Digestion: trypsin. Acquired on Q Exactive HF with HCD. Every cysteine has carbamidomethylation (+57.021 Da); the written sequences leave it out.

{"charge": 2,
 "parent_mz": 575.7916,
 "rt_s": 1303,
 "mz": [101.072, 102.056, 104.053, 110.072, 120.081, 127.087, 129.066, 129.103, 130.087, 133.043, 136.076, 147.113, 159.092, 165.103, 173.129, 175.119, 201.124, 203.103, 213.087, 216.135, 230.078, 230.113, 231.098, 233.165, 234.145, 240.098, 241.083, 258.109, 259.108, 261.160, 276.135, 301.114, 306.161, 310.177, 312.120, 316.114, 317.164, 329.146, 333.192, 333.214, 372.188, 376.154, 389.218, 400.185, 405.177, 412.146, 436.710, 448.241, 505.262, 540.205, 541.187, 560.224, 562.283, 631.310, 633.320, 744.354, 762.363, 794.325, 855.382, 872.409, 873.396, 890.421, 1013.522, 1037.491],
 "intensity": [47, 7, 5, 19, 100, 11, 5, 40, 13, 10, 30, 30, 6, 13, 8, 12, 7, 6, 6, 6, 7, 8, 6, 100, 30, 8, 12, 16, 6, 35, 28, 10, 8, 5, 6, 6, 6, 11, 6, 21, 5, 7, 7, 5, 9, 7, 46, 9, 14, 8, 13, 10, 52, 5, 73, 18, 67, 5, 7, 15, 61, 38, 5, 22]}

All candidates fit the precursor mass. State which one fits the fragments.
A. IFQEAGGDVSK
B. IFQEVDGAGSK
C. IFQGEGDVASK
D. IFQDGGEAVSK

A

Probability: 0.99
Peak assignments:
101.072  Q immonium
102.056  E immonium
120.081  F immonium
129.066  internal AG
129.103  y1-H2O
130.087  y1-NH3
147.113  y1
216.135  y2-H2O
230.078  internal GGD
230.113  internal QE-CO
233.165  a2
234.145  y2
240.098  internal QE-H2O
258.109  internal QE
261.160  b2
276.135  internal FQ
301.114  internal AGGD
317.164  y7++
329.146  internal QEA
333.214  y3
389.218  b3
405.177  internal FQE
436.710  y9-H2O++
448.241  y4
505.262  y5
562.283  y6
633.320  y7
744.354  y8-H2O
762.363  y8
872.409  y9-H2O
873.396  y9-NH3
890.421  y9
1037.491  y10